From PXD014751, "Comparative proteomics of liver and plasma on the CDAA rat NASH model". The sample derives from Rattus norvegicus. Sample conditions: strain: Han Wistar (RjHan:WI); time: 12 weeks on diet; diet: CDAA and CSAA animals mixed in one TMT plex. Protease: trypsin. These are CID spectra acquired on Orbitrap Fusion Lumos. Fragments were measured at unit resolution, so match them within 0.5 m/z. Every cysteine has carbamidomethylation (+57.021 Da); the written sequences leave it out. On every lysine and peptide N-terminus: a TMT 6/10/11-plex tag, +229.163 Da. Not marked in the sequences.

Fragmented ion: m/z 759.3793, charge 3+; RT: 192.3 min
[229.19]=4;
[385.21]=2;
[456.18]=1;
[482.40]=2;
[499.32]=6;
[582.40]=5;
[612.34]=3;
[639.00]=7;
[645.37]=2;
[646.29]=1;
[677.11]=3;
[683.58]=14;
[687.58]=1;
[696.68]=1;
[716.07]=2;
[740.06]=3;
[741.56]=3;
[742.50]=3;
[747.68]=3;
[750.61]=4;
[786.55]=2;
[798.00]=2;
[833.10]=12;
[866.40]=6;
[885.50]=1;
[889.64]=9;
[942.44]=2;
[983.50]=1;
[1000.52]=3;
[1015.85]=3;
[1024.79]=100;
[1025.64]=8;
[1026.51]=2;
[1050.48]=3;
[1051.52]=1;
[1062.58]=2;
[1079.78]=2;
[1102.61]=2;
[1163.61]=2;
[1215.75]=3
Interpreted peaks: 229.19 y2 +PL; 385.21 y3 +R; 499.32 y4 +N; 612.34 y5 +L; 683.58 y6 +A; 885.50 y8 +SD; 1000.52 y9 +D; 1050.48 b7; 1163.61 b8 +L; 639.00 b9(2+) +L; 740.06 b11(2+) +DS; 833.10 b13(2+) +DA; 889.64 b14(2+) +L; 1024.79 b16(2+) +NR; 1051.52 b7 isotope
Leading candidate: ICEDSSELLDSDALNRPL, probability 0.99
Elemental formula: C92[13C]4H159N24[15N]O36S
Calculated mass: 2275.1205 Da
Organism: Rattus norvegicus
Precursor neutral mass: 2275.116 Da
Peptide ends: one end was not made by the enzyme
Order taken from the database: I1-E7, P17-L18